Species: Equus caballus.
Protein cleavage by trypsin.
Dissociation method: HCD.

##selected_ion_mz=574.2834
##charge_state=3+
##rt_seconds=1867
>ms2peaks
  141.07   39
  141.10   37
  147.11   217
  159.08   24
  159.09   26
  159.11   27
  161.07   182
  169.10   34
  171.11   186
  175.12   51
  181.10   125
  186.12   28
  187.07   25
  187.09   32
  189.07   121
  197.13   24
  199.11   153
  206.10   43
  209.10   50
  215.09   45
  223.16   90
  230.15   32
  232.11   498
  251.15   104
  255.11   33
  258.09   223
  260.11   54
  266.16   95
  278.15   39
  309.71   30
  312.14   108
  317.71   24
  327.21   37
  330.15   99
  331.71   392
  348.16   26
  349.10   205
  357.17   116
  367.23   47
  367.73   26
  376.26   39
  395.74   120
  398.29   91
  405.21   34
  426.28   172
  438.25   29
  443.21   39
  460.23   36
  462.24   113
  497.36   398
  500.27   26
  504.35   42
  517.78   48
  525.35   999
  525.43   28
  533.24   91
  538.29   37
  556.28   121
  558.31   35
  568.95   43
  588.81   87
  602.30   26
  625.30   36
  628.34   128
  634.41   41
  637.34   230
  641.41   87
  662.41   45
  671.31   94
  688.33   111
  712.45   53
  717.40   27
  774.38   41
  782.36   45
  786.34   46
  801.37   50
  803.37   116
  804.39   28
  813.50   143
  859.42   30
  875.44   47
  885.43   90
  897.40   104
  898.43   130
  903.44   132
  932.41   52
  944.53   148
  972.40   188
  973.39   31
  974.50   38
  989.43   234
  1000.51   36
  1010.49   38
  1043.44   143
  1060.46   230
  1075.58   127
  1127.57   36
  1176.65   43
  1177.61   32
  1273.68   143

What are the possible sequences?
  GMC(cam)VPTMMTAHKTKK: 99%

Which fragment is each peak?
147.11: y1; 161.07: a2; 189.07: b2; 312.14: PTM-H2O internal; 330.15: PTM internal; 349.10: b3; 376.26: y3; 438.25: TAHK internal; 504.35: y4; 538.29: y9++; 588.81: y10++; 628.34: y11-H2O++; 637.34: y11++; 641.41: y5; 712.45: y6; 813.50: y7; 944.53: y8; 1075.58: y9; 1273.68: y11